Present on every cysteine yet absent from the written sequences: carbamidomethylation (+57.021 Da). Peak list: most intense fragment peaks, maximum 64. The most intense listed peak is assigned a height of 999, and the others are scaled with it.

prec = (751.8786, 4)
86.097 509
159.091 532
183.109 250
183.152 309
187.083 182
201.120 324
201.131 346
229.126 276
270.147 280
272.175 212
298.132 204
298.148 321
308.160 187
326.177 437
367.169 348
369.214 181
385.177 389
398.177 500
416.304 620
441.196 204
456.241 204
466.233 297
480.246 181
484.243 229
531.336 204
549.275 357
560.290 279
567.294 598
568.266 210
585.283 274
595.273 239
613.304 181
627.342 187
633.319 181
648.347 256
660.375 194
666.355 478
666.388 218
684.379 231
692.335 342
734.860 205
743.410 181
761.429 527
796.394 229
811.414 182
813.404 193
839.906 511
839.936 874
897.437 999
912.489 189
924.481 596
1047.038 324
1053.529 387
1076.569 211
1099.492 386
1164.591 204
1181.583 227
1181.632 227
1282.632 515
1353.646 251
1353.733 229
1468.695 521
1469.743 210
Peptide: EVPAESVTVWIDPLDATQEYTEDLRK
Chance of being right: 0.99
Other contenders: none
PTMs: none
Chemical formula: C133H206N32O47
Error: +4.6 ppm
Matched intensity: 49%
From protein: Golgi-resident adenosine 3',5'-bisphosphate 3'-phosphatase (BPNT2, Q9NX62)
Species: Homo sapiens
Stretches of unproven order: E1-P3, A4-T8, W10-I11, P13-L14, L24-K26
Peak assignments:
y3: 416.304
y4: 531.336
y5: 660.375
y6: 761.429
y7: 924.481
y8: 1053.529
y9: 1181.583
y10: 1282.632
y11: 1353.646
y12: 1468.695
y12(2+): 734.860
y14(2+): 839.906
y14(3+): 560.290
y15(2+): 897.437
y17(2+): 1047.038
b3: 326.177
b8: 813.404
b9: 912.489
y6-18: 743.410
y10-17(2+): 633.319
b3-18: 308.160
b6-18: 595.273
a2: 201.120
internal-PAES: 385.177
internal-PAESV: 484.243
immonium L/I: 86.097
immonium W: 159.091

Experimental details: The sample under study is from Homo sapiens. Proteolytic enzyme: trypsin. Instrument used: TripleTOF 5600.